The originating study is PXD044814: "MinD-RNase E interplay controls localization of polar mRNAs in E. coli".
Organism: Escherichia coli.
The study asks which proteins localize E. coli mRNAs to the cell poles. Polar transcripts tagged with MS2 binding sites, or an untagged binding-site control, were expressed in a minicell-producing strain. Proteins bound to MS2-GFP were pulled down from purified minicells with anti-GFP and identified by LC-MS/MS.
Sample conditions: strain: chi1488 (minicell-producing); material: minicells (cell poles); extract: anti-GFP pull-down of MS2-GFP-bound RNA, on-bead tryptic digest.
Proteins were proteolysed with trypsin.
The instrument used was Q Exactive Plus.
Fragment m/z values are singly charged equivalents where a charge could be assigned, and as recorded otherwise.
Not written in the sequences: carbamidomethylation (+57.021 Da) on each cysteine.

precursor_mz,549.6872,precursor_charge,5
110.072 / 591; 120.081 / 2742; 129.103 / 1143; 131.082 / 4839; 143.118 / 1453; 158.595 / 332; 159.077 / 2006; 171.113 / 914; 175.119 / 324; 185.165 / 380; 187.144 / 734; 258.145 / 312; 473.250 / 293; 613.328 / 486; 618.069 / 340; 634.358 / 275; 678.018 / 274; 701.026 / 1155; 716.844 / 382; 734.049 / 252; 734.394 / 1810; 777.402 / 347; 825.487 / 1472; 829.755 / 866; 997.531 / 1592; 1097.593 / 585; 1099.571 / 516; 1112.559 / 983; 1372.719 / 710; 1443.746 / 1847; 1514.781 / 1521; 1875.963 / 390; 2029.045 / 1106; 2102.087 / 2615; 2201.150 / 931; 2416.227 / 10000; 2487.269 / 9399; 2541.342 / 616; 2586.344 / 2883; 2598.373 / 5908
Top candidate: SAVASEVAHQLHAAFLDGDFLHPRR
How sure: 0.99
Runners-up: none
Calculated mass: 2743.3943 Da
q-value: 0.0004
Taxon: Escherichia coli
Observed mass: 2743.400 Da
Stretches of unproven order: S1-A2, S5-E6, A8-H12, G18-D19, F20-R24
Ion assignments: 175.12 [y1+]; 825.49 [y6+]; 997.53 [y8+]; 1112.56 [y9+]; 613.33 [y10++]; 1443.75 [y12+]; 1514.78 [y13+]; 701.03 [y18+++]; 734.05 [y19+++]; 2416.23 [y21+]; 2487.27 [y22+]; 829.76 [y22+++]; 2586.34 [y23+]; 159.08 [b2+]; 258.15 [b3+]; 1372.72 [b14+]; 1875.96 [y16-NH3+]; 131.08 [a2+]; 143.12 [int. AV-CO]; 171.11 [int. AV]; 110.07 [immonium H]; 120.08 [immonium F]